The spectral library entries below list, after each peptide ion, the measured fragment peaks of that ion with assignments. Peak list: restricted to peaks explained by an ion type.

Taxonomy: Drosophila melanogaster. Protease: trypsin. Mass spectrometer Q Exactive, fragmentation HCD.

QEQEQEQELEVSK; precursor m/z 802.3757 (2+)
- 1346.651 (112) y11
- 1253.533 (205) b10-H2O
- 1218.585 (195) y10
- 1124.489 (106) b9-H2O
- 1089.541 (207) y9
- 1072.524 (147) y9-NH3
- 1011.399 (196) b8-H2O
- 961.484 (333) y8
- 882.360 (101) b7-H2O
- 832.443 (232) y7
- 815.420 (148) y7-NH3
- 793.372 (413) parent-H2O^2+
- 755.283 (183) b6-NH3
- 754.295 (106) b6-H2O
- 704.384 (242) y6
- 626.247 (141) b5-NH3
- 575.339 (262) y5
- 515.210 (135) b4
- 498.184 (419) b4-NH3
- 497.201 (174) b4-H2O
- 462.256 (390) y4
- 444.246 (129) y4-H2O
- 387.150 (112) int EQE
- 386.167 (275) b3
- 369.140 (844) b3-NH3
- 368.156 (275) b3-H2O
- 333.213 (526) y3
- 258.108 (864) b2
- 243.133 (182) int EL
- 241.082 (741) b2-NH3
- 240.098 (618) b2-H2O
- 234.145 (999) y2
- 230.113 (313) a2
- 216.134 (140) y2-H2O
- 215.139 (187) int EL-CO
- 147.113 (399) y1
- 130.086 (205) y1-NH3
- 129.102 (406) y1-H2O
- 102.056 (160) immonium E
- 101.071 (638) a1
Confidence: 99%

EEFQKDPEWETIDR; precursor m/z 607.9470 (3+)
- 1045.490 (234) y8
- 985.423 (113) b8-H2O
- 819.395 (390) y6
- 759.328 (313) b6-H2O
- 633.318 (462) y5
- 615.307 (192) y5-H2O
- 504.276 (611) y4
- 470.223 (103) int KDPE
- 403.229 (170) y3
- 401.689 (109) y6-NH3^2+
- 290.145 (132) y2
- 276.133 (188) int FQ
- 273.118 (97) y2-NH3
- 259.089 (159) b2
- 241.081 (181) b2-H2O
- 231.096 (233) a2
- 227.102 (138) int PE
- 215.138 (114) int TI
- 213.086 (161) int DP
- 199.107 (85) int PE-CO
- 187.143 (129) int TI-CO
- 175.118 (598) y1
- 159.091 (804) immonium W
- 120.081 (999) immonium F
- 102.055 (337) a1
- 101.071 (275) immonium Q
Confidence: 99%

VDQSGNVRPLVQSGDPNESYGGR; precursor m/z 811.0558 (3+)
- 1552.768 (54) b15
- 1266.519 (44) y12
- 1166.548 (98) y22^2+
- 1165.634 (61) b11
- 1137.642 (44) a11
- 1109.038 (77) y21^2+
- 1066.562 (68) b10
- 1051.433 (86) y10
- 1045.006 (337) y20^2+
- 1036.501 (53) y20-NH3^2+
- 1001.488 (186) y19^2+
- 915.964 (50) y17^2+
- 879.393 (999) y8
- 866.419 (82) y16^2+
- 862.369 (53) y8-NH3
- 856.423 (44) b8
- 782.340 (92) y7
- 668.296 (91) y6
- 539.256 (160) y5
- 452.224 (76) y4
- 440.200 (183) y8^2+
- 343.160 (88) b3
- 289.161 (66) y3
- 244.092 (93) int DQ
- 228.134 (46) int VQ
- 216.097 (63) int QS
- 215.102 (147) b2
- 212.102 (68) int PN
- 211.143 (51) int PL
- 198.088 (45) int QS-H2O
- 187.107 (109) a2
- 175.119 (86) y1
- 136.075 (77) immonium Y
- 101.071 (298) immonium Q
Confidence: 99%

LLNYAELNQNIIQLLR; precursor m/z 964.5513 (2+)
- 1587.885 (127) y13
- 1424.824 (741) y12
- 1353.790 (662) y11
- 1224.747 (711) y10
- 1111.658 (999) y9
- 997.615 (382) y8
- 869.554 (335) y7
- 642.430 (493) y5
- 529.345 (511) y4
- 478.194 (182) int NYAE
- 401.286 (273) y3
- 391.200 (143) int LNY
- 349.151 (358) int NYA
- 341.217 (756) b3
- 288.202 (299) y2
- 278.113 (477) int NY
- 250.118 (408) int NY-CO
- 242.150 (265) int IQ
- 228.134 (256) int LN
- 227.176 (537) b2
- 201.087 (186) int AE
- 199.181 (574) a2
- 175.119 (645) y1
- 136.076 (500) immonium Y
- 101.071 (184) immonium Q
Confidence: 99%

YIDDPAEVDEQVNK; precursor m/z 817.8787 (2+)
- 1358.606 (131) y12
- 1243.578 (59) y11
- 1128.553 (304) y10
- 1111.534 (26) y10-NH3
- 1031.504 (87) y9
- 960.462 (85) y8
- 831.420 (110) y7
- 732.352 (131) y6
- 641.273 (29) int PAEVDE
- 617.327 (90) y5
- 599.317 (26) y5-H2O
- 564.779 (73) y10^2+
- 512.232 (65) int PAEVD
- 507.206 (72) b4
- 488.282 (60) y4
- 472.203 (61) int VDEQ
- 471.255 (42) y4-NH3
- 399.149 (27) int DDPA
- 397.208 (61) int PAEV
- 392.181 (88) b3
- 373.135 (47) int DEQ
- 360.223 (55) y3
- 344.145 (57) int IDD
- 328.113 (35) int DDP
- 298.140 (116) int PAE
- 284.124 (26) int DPA
- 277.154 (218) b2
- 261.155 (120) y2
- 249.160 (999) a2
- 229.118 (34) int ID
- 213.087 (28) int DP
- 185.092 (33) int DP-CO
- 169.097 (64) int PA
- 147.113 (88) y1
- 141.102 (41) int PA-CO
- 136.076 (836) immonium Y
- 130.086 (34) y1-NH3
- 129.102 (95) y1-H2O
- 101.071 (38) immonium Q
Confidence: 99%

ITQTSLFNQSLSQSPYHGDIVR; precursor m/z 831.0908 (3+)
- 1458.734 (279) y13
- 1371.703 (188) y12
- 1258.616 (639) y11
- 1171.592 (203) y10
- 1043.528 (578) y9
- 956.492 (999) y8
- 851.425 (297) y15^2+ iso1
- 850.923 (213) y15^2+
- 729.867 (209) y13^2+
- 696.379 (382) y6
- 559.321 (487) y5
- 387.270 (415) y3
- 325.185 (290) b3-H2O
- 313.151 (185) int QSP
- 243.108 (258) int NQ
- 230.113 (588) int TQ
- 215.138 (490) b2
- 212.102 (305) int TQ-H2O
- 201.123 (350) int SL
- 197.128 (407) b2-H2O
- 189.086 (201) int TS
- 187.144 (556) a2
- 185.091 (378) int SP
- 175.119 (716) y1
- 173.128 (403) int SL-CO
- 171.076 (200) int TS-H2O
- 157.097 (176) int SP-CO
- 136.075 (751) immonium Y
- 120.081 (509) immonium F
- 110.071 (359) immonium H
- 101.071 (786) immonium Q
Confidence: 99%